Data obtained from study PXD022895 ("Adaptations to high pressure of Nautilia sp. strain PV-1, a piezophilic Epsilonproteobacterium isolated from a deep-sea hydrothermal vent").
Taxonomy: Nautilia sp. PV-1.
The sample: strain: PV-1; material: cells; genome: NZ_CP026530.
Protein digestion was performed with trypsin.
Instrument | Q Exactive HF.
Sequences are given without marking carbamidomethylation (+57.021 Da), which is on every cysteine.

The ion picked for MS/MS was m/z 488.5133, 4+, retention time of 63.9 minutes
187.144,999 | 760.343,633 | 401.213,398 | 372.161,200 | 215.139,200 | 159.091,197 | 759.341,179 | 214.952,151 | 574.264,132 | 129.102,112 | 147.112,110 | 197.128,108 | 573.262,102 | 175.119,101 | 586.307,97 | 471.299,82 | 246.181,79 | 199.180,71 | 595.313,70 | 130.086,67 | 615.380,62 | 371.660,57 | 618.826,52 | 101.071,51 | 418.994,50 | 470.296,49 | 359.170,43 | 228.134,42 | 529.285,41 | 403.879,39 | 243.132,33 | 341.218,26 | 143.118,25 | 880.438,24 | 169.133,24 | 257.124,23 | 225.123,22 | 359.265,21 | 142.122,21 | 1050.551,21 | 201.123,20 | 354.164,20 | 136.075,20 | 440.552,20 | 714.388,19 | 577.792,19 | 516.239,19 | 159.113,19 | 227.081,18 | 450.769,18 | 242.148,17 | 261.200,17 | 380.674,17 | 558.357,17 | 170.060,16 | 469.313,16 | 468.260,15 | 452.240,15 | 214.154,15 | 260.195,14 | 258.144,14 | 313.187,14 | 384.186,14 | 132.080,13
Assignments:
m/z 147.112: y1 +K
m/z 246.181: y2 +V
m/z 359.265: y3 +L
m/z 558.357: y5 +AQ
m/z 615.380: y6 +G
m/z 243.132: b2 +EI
m/z 595.313: b10²⁺
m/z 129.102: y1-H2O
m/z 130.086: y1-NH3
m/z 469.313: y4-H2O
m/z 470.296: y4-NH3
m/z 225.123: b2-H2O
m/z 354.164: b3-H2O
m/z 529.285: b9-H2O²⁺
m/z 586.307: b10-H2O²⁺
m/z 215.139: a2
m/z 101.071: Q immonium
Top hit: EIELKHPVENM[Oxidation]GAQLVK
Match confidence: 90%
Mods: oxidation on M11
Molecular formula: C85H143N23O27S
Calculated mass: 1950.0244 Da
Intensity explained: 20%
Bonds covered: 7 of 16
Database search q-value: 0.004
Observed mass: 1950.024 Da
Likely interfering peptide: TIWGDPER/2 at m/z 487.24, with y1 175.119, y3 401.213, y4 516.239, b5 573.262, y6 759.341